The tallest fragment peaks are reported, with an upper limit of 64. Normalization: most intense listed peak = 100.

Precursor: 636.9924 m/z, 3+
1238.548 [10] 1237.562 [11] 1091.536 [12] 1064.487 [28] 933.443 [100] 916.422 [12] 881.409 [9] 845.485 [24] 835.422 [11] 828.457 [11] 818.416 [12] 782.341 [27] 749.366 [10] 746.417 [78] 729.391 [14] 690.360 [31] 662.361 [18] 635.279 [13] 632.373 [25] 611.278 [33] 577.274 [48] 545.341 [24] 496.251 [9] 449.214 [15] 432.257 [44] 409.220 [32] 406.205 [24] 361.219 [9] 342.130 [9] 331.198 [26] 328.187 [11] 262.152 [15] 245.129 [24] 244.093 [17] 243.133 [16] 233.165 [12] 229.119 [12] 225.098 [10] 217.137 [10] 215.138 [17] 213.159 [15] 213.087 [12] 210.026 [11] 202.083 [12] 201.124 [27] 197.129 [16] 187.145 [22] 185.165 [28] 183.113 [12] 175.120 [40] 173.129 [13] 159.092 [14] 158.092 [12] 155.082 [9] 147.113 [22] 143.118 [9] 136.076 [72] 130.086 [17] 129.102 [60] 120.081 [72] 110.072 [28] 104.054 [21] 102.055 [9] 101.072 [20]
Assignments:
175.120  y1 +R
262.152  y2 +S
361.219  y3 +V
432.257  y4 +A
545.341  y5 +L
632.373  y6 +S
746.417  y7 +N
845.485  y8 +V
449.214  b3 +RYE
577.274  b4 +Q
690.360  b5 +L
818.416  b6 +Q
933.443  b7 +D
1064.487  b8 +M
158.092  y1-NH3
729.391  y7-NH3
828.457  y8-NH3
916.422  b7-NH3
662.361  a5
173.129  internal SL-CO
183.113  internal SL-H2O
201.124  internal SL
202.083  internal NS
244.093  internal QD
101.072  imm(Q)
102.055  imm(E)
104.054  imm(M)
136.076  imm(Y)
Ranking: {"RYEQLQDMVNSLAVSR": "99%"}
Elemental formula: C80H133N25O27S
Mass error: +1.6 ppm
Share of listed intensity explained: 53%
Cleavages seen: 13 of 15
Source protein: Glutamine-rich protein 2 (QRICH2, Q9H0J4)
Residues: 1230-1245
Protein's organism: Homo sapiens
Order not fixed by the main ion series: R1-E3

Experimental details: The sample is from Homo sapiens. The sample: material: ejaculated spermatozoa. Peptides were generated by digestion with trypsin. Spectra were acquired by HCD fragmentation.